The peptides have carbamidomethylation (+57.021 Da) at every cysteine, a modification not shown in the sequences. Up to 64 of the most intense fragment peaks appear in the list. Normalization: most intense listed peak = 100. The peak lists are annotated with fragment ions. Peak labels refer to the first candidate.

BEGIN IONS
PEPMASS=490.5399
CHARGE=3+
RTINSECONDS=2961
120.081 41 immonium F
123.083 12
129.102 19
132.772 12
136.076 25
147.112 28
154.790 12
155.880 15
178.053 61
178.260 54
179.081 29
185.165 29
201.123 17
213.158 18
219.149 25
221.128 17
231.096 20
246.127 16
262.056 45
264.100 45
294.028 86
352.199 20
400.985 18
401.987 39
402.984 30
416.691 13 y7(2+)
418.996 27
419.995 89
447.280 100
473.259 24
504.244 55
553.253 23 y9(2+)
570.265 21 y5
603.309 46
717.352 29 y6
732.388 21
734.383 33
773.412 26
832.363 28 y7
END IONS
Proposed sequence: GCFCLDFSHNGR
Confidence: 0.90
Modifications: only the fixed ones | Formula: C61H88N20O19S2 | Monoisotopic mass: 1468.5976 Da | Share of listed intensity explained: 12% | Backbone bonds with an ion: 4 of 11 | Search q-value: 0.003 | From protein: Jouberin (Ahi1, Q8K3E5) | Position in protein: 461-472 | Organism: Mus musculus | Observed mass: 1468.598 Da

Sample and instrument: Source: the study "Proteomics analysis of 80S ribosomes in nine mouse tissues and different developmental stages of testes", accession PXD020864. The material is from Mus musculus. The study profiles the protein composition of 80S monosomes purified from nine adult mouse tissues to look for tissue-specific ribosome heterogeneity. It also profiles testes at 1, 2, 3 and 4 weeks after birth to follow ribosome composition during testis development. The sample: material: brain; time: adult; extract: 80S ribosome (monosome) proteins. The digest was prepared with trypsin. Fragment spectra were generated by HCD and measured on Orbitrap Fusion Lumos.